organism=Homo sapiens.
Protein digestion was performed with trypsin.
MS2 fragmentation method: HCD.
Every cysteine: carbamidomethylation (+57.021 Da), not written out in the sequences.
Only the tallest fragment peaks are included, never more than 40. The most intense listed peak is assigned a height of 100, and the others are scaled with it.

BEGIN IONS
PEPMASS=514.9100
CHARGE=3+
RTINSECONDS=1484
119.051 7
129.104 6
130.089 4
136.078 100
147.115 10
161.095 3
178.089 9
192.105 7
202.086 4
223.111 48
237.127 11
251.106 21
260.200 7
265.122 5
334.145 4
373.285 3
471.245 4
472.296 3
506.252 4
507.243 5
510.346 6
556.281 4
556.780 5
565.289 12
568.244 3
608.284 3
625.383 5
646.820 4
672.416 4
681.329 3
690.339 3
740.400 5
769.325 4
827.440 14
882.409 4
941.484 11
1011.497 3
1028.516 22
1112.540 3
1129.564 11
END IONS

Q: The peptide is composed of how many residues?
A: Residue count: 13.

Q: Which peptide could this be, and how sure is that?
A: YSYTSNSDDHLLK, probability 99%

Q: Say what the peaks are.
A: y1-H2O+ (129.104) | y1-NH3+ (130.089) | immonium Y (136.078) | y1+ (147.115) | internal SN (202.086) | a2+ (223.111) | internal YT-CO (237.127) | b2+ (251.106) | y2+ (260.200) | internal YT (265.122) | y3+ (373.285) | y8++ (471.245) | y9-NH3++ (506.252) | y4+ (510.346) | y10-H2O++ (556.281) | y10-H2O++ isotope (556.780) | y10++ (565.289) | y5+ (625.383) | y11++ (646.820) | y12-H2O++ (681.329) | y12++ (690.339) | y6+ (740.400) | y7+ (827.440) | y8+ (941.484) | y9-NH3+ (1011.497) | y9+ (1028.516) | y10-NH3+ (1112.540) | y10+ (1129.564)